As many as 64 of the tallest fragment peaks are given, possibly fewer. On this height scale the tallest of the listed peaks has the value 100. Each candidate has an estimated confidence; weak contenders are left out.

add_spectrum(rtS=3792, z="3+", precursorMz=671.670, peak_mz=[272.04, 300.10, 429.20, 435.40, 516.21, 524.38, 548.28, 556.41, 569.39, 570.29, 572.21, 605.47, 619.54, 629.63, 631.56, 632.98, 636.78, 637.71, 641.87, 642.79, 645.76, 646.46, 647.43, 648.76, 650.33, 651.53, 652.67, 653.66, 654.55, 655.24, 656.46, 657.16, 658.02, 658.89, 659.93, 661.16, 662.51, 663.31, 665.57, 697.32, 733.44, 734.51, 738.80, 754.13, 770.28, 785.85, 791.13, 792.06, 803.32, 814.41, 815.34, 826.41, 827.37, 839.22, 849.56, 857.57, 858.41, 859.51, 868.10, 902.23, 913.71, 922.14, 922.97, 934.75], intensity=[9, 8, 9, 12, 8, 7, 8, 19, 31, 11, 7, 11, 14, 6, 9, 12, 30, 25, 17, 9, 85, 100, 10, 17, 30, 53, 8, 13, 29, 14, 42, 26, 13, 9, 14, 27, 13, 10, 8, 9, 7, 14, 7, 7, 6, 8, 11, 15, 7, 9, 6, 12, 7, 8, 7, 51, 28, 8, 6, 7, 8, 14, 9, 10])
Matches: {"[Carbamidomethyl]-LEMDLKDLEAHIDTANK": "75%", "LE[Carbamidomethyl]MDLKDLEAHIDTANK": "5%"}
The peaks do not settle the modification site.
Neutral mass: 2011.988 Da
Ions assigned, assuming the first: y15^2 at 857.57, y6 at 661.16, y10^2 at 556.41, y14^2 at 792.06, y13^2 at 734.51, y16^2 at 922.14, y8^2 at 435.40, b13^2 at 791.13, b2 at 300.10, y5 at 548.28, b12^2 at 733.44, b7 at 902.23, b15-18^2 at 868.10

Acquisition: The enzyme used for digestion was trypsin. Fragmented using CID. The fragment scans are low resolution (about ±0.5 m/z).